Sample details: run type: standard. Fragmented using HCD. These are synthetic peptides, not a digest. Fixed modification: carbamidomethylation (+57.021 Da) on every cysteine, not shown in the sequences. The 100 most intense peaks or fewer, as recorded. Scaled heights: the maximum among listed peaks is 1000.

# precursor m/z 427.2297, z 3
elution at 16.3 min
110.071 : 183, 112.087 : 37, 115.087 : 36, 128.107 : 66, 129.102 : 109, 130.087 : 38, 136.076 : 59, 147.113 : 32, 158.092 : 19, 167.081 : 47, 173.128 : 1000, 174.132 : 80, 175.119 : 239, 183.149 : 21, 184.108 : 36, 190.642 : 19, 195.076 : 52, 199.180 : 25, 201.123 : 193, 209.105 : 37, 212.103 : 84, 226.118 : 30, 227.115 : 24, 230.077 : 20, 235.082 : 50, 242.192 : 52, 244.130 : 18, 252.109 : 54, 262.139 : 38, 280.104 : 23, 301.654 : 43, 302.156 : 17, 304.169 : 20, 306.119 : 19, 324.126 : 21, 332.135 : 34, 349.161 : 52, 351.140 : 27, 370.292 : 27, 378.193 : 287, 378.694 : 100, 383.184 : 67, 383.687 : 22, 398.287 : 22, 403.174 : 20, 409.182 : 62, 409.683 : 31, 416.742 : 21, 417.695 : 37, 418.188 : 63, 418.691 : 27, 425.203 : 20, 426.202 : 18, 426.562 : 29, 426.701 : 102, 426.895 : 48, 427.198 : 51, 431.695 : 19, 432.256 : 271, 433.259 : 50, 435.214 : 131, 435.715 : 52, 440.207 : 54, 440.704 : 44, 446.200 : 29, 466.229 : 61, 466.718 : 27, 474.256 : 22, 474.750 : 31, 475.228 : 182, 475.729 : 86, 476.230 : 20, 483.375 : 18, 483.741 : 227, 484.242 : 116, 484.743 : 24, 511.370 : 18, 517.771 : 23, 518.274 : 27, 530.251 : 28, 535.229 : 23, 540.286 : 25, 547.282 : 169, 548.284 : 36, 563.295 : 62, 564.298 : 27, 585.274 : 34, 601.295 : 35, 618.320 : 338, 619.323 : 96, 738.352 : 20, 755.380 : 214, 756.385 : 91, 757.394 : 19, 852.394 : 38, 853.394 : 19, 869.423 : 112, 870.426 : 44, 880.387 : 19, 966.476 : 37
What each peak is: a2 (173.128); y5 (618.320); y6^2 (378.193); y3 (432.256); y1 (175.119); y8^2 (483.741); y6 (755.380); b2 (201.123); immonium H (110.071); y8-NH3^2 (475.228); y4 (547.282); y7^2 (435.214); y8^2 13C (484.242); y7 (869.423); y6^2 13C (378.694); y5 13C (619.323); y6 13C (756.385); y8-NH3^2 13C (475.729); internal-PN (212.103); a2 13C (174.132); internal-NH (252.109); y7^2 13C (435.715); internal-PNH (349.161); y3 13C (433.259); y7 13C (870.426); y7-NH3 (852.394); internal-HA (209.105); immonium R-NH3 (112.087); y8 (966.476); y4 13C (548.284); internal-PN-CO (184.108); y5-NH3 (601.295); y4-NH3 (530.251); y9^2 (540.286); y8^2 13C2 (484.743); internal-PNHAD (535.229); y8-NH3^2 13C2 (476.230); y6-NH3 (738.352); y7-NH3 13C (853.394); y1-NH3 (158.092); y6 13C2 (757.394); internal-DK (244.130)
Best candidate: SIIPNHADKER
Chance of being right: 99%
Elemental formula: C54H90N18O18
Monoisotopic mass: 1278.6680 Da
Precursor error: -0.6 ppm
Bonds covered: 8 of 10
Order not fixed by the main ion series: S1-I2, K9-E10